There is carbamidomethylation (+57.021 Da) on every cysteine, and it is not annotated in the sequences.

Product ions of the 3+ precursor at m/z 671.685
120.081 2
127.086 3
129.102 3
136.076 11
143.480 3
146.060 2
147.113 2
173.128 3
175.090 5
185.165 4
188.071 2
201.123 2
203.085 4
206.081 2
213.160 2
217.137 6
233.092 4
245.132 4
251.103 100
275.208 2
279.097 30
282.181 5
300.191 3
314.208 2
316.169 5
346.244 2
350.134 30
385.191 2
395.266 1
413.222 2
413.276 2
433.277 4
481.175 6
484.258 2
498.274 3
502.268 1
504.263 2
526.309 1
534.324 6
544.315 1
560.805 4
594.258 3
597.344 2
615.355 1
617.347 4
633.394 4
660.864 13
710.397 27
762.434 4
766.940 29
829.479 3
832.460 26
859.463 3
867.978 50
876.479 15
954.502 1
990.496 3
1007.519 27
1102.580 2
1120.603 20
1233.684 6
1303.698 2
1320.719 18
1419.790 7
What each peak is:
147.113: y1
275.208: y2
346.244: y3
433.277: y4
534.324: y5
633.394: y6
762.434: y7
876.479: y8
1007.519: y9
504.263: y9(2+)
1120.603: y10
560.805: y10(2+)
1233.684: y11
617.347: y11(2+)
1320.719: y12
660.864: y12(2+)
1419.790: y13
710.397: y13(2+)
766.940: y14(2+)
832.460: y15(2+)
867.978: y16(2+)
279.097: b2
350.134: b3
481.175: b4
594.258: b5
129.102: y1-18
990.496: y9-17
1303.698: y12-17
251.103: a2
173.128: int SL-28
175.090: int AM-28
185.165: int IV-28
201.123: int SL
203.085: int AM
213.160: int IV
217.137: int MI-28
245.132: int MI
282.181: int IVS-18
300.191: int IVS
314.208: int SLL
316.169: int AMI
413.276: int IVSL
136.076: imm(Y)
Proposed sequence: DYAMIVSLLMNEVTSAKK
How sure: 99%
Competing matches: none
Backbone bonds with an ion: 16 of 17
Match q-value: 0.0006
Protein: Chromosome condensation protein dpy-27 (dpy-27, P48996)
Organism: Caenorhabditis elegans
Neutral mass: 2012.033 Da
Stretches of unproven order: D1-Y2

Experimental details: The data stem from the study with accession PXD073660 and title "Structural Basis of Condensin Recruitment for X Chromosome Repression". This one is from Caenorhabditis elegans. Experimental condition: treatment: BS3 cross-linking; dose: 0.5 mM BS3; extract: in-gel trypsin digest of cross-linked bands. The sample was digested using trypsin. Which instrument? Orbitrap Ascend.